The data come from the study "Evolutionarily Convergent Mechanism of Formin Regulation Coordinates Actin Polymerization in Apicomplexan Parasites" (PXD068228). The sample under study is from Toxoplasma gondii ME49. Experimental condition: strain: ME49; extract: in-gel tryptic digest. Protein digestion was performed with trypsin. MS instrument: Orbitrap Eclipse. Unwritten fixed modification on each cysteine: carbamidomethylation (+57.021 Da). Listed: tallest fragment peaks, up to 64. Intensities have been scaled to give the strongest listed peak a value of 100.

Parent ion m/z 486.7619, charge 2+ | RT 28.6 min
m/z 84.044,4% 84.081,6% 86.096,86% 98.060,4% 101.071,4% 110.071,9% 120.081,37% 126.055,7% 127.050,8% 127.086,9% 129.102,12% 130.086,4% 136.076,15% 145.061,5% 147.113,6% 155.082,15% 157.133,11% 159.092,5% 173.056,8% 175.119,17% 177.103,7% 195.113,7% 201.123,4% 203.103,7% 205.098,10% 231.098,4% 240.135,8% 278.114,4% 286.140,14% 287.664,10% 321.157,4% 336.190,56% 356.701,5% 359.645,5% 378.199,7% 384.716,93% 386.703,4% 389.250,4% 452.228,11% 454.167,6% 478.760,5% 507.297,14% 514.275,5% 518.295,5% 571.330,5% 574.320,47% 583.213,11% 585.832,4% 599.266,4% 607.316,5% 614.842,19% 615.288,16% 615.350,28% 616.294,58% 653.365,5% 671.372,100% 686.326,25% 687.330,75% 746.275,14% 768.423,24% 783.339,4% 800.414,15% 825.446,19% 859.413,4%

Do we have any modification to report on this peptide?
No, none.

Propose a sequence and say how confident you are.
FGPPPVSSGK [confident]

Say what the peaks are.
84.081 (imm. K-NH3) | 120.081 (imm. F) | 127.050 (int SG-H2O) | 127.086 (int GP-CO) | 129.102 (y1-H2O) | 130.086 (y1-NH3) | 145.061 (int SG) | 147.113 (y1) | 155.082 (int GP) | 177.103 (a2) | 195.113 (int PP) | 205.098 (b2) | 287.664 (y6²⁺) | 336.190 (y7²⁺) | 378.199 (y4) | 384.716 (y8²⁺) | 574.320 (y6) | 653.365 (y7-H2O) | 671.372 (y7) | 768.423 (y8) | 825.446 (y9)